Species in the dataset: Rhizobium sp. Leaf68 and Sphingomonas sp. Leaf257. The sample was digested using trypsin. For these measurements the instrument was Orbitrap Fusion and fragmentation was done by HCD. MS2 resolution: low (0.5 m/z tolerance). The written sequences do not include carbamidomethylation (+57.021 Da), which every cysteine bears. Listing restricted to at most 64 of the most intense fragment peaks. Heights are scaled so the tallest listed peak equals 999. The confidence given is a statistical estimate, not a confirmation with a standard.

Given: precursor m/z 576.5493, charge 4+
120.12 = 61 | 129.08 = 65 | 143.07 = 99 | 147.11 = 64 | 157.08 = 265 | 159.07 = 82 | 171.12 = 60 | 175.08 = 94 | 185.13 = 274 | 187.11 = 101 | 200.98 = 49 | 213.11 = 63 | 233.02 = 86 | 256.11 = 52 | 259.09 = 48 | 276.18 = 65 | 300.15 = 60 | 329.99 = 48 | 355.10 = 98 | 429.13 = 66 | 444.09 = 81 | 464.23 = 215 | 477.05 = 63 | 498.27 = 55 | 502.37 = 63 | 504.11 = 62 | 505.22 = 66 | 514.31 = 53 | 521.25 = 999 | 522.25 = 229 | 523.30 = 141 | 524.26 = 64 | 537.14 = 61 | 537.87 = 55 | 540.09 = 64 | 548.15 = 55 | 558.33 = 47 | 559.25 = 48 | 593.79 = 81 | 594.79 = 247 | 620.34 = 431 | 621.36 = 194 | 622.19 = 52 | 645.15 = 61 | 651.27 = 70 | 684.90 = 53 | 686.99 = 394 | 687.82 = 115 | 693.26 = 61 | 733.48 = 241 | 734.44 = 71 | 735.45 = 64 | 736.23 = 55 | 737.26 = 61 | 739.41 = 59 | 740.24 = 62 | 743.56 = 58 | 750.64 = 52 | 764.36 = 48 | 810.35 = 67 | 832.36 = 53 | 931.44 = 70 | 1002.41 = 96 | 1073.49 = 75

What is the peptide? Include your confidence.
ALADAGMKADEIADVVLVGGMTR (0.99)

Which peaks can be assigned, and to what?
y1-H2O or a2 157.08, y1 175.08, b2 185.13, b3 256.11, y2 276.18, y4 464.23, y5 521.25, y5 M+1 522.25, b12^2 593.79, y6 620.34, y6 M+1 621.36, b14^2 686.99, y7 733.48, y7 M+1 734.44, b11 1073.49

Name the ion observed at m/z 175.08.
That peak, m/z 175.08, is y1: the last residue (R), charge 1+.

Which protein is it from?
Chaperone protein DnaK (dnaK, A0A7Y7QSV5, Sphingomonas sanguinis), residues 318 to 340.

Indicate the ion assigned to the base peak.
It is y5 at m/z 521.25: the last 5 residues (GGMTR), charge 1+.